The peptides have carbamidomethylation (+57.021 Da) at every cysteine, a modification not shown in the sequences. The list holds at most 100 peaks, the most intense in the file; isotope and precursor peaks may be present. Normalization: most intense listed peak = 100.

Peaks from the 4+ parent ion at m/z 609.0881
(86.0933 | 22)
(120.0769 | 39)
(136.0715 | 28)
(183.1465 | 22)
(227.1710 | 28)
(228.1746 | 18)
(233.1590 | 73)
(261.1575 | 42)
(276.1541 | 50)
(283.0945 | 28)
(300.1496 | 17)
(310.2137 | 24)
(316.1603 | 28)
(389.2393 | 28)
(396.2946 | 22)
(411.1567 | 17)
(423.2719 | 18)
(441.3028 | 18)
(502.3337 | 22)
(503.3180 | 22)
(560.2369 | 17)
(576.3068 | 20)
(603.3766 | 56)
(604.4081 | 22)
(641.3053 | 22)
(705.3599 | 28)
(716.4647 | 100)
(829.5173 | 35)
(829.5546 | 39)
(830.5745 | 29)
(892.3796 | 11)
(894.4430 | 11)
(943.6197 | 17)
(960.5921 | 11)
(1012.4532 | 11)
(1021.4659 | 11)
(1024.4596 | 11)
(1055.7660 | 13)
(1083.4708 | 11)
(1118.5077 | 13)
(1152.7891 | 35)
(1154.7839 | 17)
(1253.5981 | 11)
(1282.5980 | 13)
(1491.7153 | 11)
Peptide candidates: {"FLESVEGNQNYPLLLLTLLEK": "strong"}
Monoisotopic mass: 2432.3203 Da; Explained intensity: 36%; Bond coverage: 11 of 20; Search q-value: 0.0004; Source protein: Exportin-2 (CSE1L, P55060); Position in protein: 32-52; Precursor neutral mass: 2432.323 Da
Assignments: 261.1575 b(2); 276.1541 y(2); 389.2393 y(3); 502.3337 y(4); 576.3068 b(5); 603.3766 y(5); 705.3599 b(6); 716.4647 y(6); 829.5546 y(7); 1118.5077 b(10); 1491.7153 b(13)

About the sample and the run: The sample under study is from Homo sapiens. Experimental condition: material: induced pluripotent stem cells; strain: 32R1-P32. The enzyme used for digestion was trypsin. Instrument of acquisition: TripleTOF 5600.